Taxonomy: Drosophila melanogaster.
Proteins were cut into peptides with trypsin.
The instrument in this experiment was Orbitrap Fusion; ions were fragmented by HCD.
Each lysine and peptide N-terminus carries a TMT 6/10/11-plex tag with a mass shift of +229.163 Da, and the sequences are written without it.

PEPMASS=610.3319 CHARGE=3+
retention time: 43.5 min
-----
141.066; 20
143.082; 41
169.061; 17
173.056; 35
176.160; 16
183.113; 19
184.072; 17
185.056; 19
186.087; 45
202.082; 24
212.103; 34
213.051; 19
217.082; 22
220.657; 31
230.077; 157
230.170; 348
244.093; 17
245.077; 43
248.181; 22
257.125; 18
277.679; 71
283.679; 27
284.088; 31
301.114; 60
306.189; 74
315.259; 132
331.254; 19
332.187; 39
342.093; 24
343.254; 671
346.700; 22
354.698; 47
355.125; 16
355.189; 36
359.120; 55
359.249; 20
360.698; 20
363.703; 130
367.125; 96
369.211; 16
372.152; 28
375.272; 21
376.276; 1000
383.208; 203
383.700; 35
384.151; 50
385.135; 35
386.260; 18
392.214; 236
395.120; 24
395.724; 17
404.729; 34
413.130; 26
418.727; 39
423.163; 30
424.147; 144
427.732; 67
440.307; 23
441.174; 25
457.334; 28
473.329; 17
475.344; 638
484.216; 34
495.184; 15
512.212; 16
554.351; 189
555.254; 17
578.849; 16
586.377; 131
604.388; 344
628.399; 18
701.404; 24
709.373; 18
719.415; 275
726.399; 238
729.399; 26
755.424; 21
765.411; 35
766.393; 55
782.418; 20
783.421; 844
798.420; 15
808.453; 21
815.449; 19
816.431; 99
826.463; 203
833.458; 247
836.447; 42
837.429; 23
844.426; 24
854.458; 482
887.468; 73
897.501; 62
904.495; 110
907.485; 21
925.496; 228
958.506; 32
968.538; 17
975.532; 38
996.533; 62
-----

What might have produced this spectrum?
LPNGDGAAANDEVK
Posterior probability: 99%

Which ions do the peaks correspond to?
143.082: internal-AA | 173.056: internal-GD | 186.087: internal-AN | 202.082: internal-ND-CO | 212.103: internal-PN | 217.082: internal-DE-CO | 230.077: internal-ND | 230.170: whole tag | 244.093: internal-DGA | 245.077: internal-DE | 257.125: internal-AAN | 301.114: internal-AND | 315.259: a1 | 343.254: b1 | 359.120: internal-NDE | 359.249: y1-NH3 | 372.152: internal-AAND | 376.276: y1 | 384.151: internal-PNGD | 440.307: b2 | 441.174: internal-PNGDG | 457.334: y2-H2O | 475.344: y2 | 512.212: internal-PNGDGA | 554.351: b3 | 586.377: y3-H2O | 604.388: y3 | 701.404: y4-H2O | 709.373: b5-NH3 | 719.415: y4 | 726.399: b5 | 755.424: a6 | 765.411: b6-H2O | 766.393: b6-NH3 | 783.421: b6 | 815.449: y5-H2O | 816.431: y5-NH3 | 826.463: a7 | 833.458: y5 | 836.447: b7-H2O | 837.429: b7-NH3 | 854.458: b7 | 887.468: y6-NH3 | 897.501: a8 | 904.495: y6 | 907.485: b8-H2O | 925.496: b8 | 958.506: y7-NH3 | 968.538: a9 | 975.532: y7 | 996.533: b9